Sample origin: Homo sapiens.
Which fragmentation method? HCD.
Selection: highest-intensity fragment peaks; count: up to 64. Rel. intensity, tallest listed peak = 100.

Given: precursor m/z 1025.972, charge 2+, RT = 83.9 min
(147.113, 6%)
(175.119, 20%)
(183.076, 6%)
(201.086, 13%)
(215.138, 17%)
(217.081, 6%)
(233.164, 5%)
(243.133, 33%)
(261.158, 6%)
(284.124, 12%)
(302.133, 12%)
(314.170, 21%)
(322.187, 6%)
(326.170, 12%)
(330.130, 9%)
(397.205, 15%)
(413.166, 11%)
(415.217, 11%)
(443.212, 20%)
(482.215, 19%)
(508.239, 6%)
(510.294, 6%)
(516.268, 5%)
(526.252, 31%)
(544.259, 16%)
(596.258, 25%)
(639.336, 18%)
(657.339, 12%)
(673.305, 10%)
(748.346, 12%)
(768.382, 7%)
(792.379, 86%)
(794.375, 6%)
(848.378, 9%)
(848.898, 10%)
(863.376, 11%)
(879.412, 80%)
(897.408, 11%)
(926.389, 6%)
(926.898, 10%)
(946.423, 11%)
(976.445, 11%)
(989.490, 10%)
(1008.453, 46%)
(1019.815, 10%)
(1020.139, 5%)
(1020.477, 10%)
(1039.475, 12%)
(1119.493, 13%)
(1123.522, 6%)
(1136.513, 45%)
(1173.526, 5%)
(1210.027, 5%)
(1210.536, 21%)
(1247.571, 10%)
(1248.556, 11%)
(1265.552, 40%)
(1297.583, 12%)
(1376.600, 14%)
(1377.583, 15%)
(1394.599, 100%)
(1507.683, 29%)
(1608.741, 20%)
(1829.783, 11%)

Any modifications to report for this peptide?
Yes. On the peptide: carbamidomethylation on C15.

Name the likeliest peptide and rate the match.
LEAETIEEQESPVNC(cam)FR
Estimated confidence: confident, 99%

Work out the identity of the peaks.
1394.599 -> y11, 792.379 -> y6, 879.412 -> y7, 1008.453 -> y8, 1136.513 -> y9, 1265.552 -> y10, 243.133 -> b2, 526.252 -> b5-H2O, 1507.683 -> y12, 596.258 -> y4, 314.170 -> b3, 443.212 -> b4, 1608.741 -> y13, 175.119 -> y1, 482.215 -> y3, 639.336 -> b6-H2O, 215.138 -> a2, 544.259 -> b5, 1119.493 -> y9-NH3, 201.086 -> int. EA, 657.339 -> b6, 284.124 -> int. AET-H2O, 302.133 -> int. AET, 897.408 -> b8-H2O, 415.217 -> a4, 330.130 -> int. EAE, 768.382 -> b7-H2O, 322.187 -> y2, 217.081 -> int. ES, 183.076 -> int. EA-H2O, 516.268 -> a5

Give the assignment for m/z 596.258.
The ion y4 gives the peak at m/z 596.258; it corresponds to the last 4 residues (NCFR), charge 1+.

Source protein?
Integrator complex subunit 10 (INTS10, Q9NVR2), residues 155 to 171.

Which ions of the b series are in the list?
b2, b3, b4, b5 and b6.

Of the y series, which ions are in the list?
y1, y2, y3, y4, y6, y7, y8, y9, y10, y11, y12 and y13.